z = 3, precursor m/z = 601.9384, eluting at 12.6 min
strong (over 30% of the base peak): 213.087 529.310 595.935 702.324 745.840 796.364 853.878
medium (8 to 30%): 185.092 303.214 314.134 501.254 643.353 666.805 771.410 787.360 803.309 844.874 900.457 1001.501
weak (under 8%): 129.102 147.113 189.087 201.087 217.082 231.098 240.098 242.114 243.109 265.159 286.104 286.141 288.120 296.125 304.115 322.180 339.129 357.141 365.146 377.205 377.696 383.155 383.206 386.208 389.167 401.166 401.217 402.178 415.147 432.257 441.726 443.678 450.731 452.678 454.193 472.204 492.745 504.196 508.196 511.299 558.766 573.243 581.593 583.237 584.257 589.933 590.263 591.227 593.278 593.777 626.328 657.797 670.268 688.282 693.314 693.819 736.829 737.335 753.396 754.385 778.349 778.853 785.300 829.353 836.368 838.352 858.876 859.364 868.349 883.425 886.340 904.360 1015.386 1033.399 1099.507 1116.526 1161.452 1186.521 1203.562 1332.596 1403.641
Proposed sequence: PDTSAESDTEQNPERK
Conf.: high
Other possibilities: none
Mods: none
Formula: C71H114N22O33
Calculated mass: 1802.7919 Da
Mass error: +0.8 ppm
Explained intensity: 92%
Bond coverage: 15 of 15
Observed mass: 1802.793 Da
Fragment assignments:
| m/z | ion |
|---|---|
| 796.364 | y14++ |
| 853.878 | y15++ |
| 595.935 | prec-H2O+++ |
| 745.840 | y13++ |
| 213.087 | b2+ |
| 529.310 | y4+ |
| 702.324 | y12++ |
| 643.353 | y5+ |
| 185.092 | a2+ |
| 666.805 | y11++ |
| 501.254 | y8++ |
| 771.410 | y6+ |
| 314.134 | b3+ |
| 844.874 | y15-H2O++ |
| 803.309 | b8+ |
| 303.214 | y2+ |
| 787.360 | y14-H2O++ |
| 1001.501 | y8+ |
| 900.457 | y7+ |
| 1203.562 | y10+ |
| 377.696 | y6-NH3++ |
| 754.385 | y6-NH3+ |
| 886.340 | b9-H2O+ |
| 386.208 | y6++ |
| 472.204 | b5+ |
| 265.159 | y4++ |
| 383.155 | b4-H2O+ |
| 626.328 | y5-NH3+ |
| 401.166 | b4+ |
| 558.766 | y9++ |
| 1033.399 | b10+ |
| 737.335 | y13-H2O++ isotope |
| 286.104 | internal-DTS-H2O |
| 657.797 | y11-H2O++ |
| 785.300 | b8-H2O+ |
| 454.193 | b5-H2O+ |
| 904.360 | b9+ |
| 1116.526 | y9+ |
| 736.829 | y13-H2O++ |
| 583.237 | b6-H2O+ |
| 1332.596 | y11+ |
| 147.113 | y1+ |
| 688.282 | b7+ |
| 322.180 | y5++ |
| 217.082 | internal-DT |
| 1015.386 | b10-H2O+ |
| 189.087 | internal-TS |
| 243.109 | internal-QN |
| 296.125 | b3-H2O+ |
| 883.425 | y7-NH3+ |
| 129.102 | y1-H2O+ |
| 377.205 | y6-H2O++ |
| 450.731 | y7++ |
| 231.098 | internal-TE |
| 1161.452 | b11+ |
| 304.115 | internal-DTS |
| 693.819 | y12-H2O++ isotope |
| 201.087 | internal-AE |
| 829.353 | b15++ |
| 389.167 | internal-TSAE |
| 288.120 | internal-SAE |
| 593.777 | y10-NH3++ |
| 693.314 | y12-H2O++ |
| 593.278 | y10-H2O++ |
| 511.299 | y4-H2O+ |
| 432.257 | y3+ |
| 383.206 | internal-PER |
| 1403.641 | y12+ |
| 492.745 | y8-NH3++ |
| 441.726 | y7-H2O++ |
| 670.268 | b7-H2O+ |
| 286.141 | a3+ |
| 1099.507 | y9-NH3+ |
| 753.396 | y6-H2O+ |

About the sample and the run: Recorded for this sample: run type: standard. Fragmentation = HCD. Sample: chemically synthesised peptides.